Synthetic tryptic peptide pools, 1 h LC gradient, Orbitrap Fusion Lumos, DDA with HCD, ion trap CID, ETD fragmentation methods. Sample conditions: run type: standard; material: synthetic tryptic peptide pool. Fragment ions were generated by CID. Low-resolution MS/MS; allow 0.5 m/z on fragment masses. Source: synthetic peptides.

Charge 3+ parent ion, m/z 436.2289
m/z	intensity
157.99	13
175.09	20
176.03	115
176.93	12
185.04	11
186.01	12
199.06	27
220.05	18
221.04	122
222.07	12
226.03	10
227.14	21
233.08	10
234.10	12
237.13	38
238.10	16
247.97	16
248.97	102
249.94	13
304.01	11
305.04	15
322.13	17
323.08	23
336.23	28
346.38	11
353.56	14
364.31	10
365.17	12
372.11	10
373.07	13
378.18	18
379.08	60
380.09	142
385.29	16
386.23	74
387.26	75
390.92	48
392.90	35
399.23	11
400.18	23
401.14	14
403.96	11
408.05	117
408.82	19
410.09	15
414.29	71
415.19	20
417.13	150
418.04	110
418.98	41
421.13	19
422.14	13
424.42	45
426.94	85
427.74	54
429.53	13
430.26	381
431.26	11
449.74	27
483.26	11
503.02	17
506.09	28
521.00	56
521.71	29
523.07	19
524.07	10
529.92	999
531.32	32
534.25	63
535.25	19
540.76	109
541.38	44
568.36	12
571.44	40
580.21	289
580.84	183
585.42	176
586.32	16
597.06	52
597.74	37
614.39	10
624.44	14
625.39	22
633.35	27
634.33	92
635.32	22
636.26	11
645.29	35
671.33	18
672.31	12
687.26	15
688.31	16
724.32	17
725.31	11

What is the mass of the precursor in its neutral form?
Take the m/z, subtract 1.00728, multiply what remains by 3, and you get 1305.665 Da.

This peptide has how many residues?
Residue count: 10.

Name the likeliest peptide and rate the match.
FTC(cam)NLHVLFR [almost certain, 99%]

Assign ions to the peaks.
534.25 = y4+, 336.23 = y5++, 392.90 = y6++, 449.74 = y7++, 529.92 = y8++, 580.21 = y9++, 248.97 = b2+, 417.13 = y3-H2O+, 221.04 = a2+, 430.26 = precursor-H2O+++, 535.25 = y4+ isotope

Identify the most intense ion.
The peak at m/z 529.92 is assigned to y8++, which represents the last 8 residues (CNLHVLFR), charge 2+.

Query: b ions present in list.
b2.